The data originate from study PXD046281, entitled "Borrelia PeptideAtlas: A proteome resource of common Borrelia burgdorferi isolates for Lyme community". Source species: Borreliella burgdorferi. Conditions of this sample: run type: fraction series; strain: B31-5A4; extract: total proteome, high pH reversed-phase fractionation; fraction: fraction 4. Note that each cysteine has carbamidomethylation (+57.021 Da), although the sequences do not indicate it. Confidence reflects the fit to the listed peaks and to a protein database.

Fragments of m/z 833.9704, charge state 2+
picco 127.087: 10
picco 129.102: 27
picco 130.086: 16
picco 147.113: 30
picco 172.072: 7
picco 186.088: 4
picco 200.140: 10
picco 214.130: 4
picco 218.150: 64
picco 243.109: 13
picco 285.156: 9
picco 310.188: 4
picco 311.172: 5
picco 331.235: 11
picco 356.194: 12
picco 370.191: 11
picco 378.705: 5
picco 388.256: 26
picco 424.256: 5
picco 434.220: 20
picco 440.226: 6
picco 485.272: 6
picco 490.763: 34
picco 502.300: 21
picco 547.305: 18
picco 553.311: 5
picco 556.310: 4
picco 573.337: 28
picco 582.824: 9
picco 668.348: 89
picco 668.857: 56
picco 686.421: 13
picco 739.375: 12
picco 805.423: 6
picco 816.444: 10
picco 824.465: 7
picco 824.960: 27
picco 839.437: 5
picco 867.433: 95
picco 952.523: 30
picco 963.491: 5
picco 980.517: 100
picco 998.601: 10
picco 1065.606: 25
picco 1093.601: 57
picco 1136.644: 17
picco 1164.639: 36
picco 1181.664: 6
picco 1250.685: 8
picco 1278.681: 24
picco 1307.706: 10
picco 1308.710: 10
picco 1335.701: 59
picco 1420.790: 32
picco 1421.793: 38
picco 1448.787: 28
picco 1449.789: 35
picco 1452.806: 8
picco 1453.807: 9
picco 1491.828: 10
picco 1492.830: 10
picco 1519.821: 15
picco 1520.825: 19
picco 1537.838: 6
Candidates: no reliable match